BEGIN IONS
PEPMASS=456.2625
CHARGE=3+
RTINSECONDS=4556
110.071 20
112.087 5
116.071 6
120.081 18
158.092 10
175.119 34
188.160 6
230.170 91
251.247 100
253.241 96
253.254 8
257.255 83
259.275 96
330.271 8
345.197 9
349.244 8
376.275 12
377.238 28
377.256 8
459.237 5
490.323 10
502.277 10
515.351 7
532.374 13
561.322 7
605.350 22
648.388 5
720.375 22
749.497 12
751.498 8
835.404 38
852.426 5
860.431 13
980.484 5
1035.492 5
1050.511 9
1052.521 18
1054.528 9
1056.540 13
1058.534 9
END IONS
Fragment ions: 112.087 immonium R-NH3 | 120.081 immonium F | 158.092 y1-NH3+ | 175.119 y1+ | 230.170 whole tag | 349.244 a1+ | 377.238 b1+ | 490.323 b2+ | 515.351 y2-NH3+ | 532.374 y2+ | 605.350 b3+ | 720.375 b4+ | 835.404 b5+ | 860.431 y5-NH3+
Possible identities:
  [TMT6plex]-FIDDDK[TMT6plex]R	almost certain
PTMs: a TMT 6/10/11-plex tag on the N-terminus and a TMT 6/10/11-plex tag on K6; Elemental formula: C55[13C]8H101N13[15N]2O18; Calculated monoisotopic mass: 1365.7658 Da; Bonds covered: 6 of 6; Protein: Calponin-homology (CH) domain-containing protein (MGAL_10B049291, A0A8B6DES3); Location: 1403-1409; Taxon: Mytilus galloprovincialis

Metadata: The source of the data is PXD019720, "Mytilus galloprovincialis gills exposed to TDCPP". Taxon: Mytilus galloprovincialis. Sample details: run type: fraction series; material: gills; mixed conditions: control, solvent control (acetone) and TDCPP 10 µg/L at 7 and 28 days; extract: high pH reversed-phase peptide fraction; fraction: fraction 4. Digestion: trypsin. Instrument: LTQ Orbitrap Elite.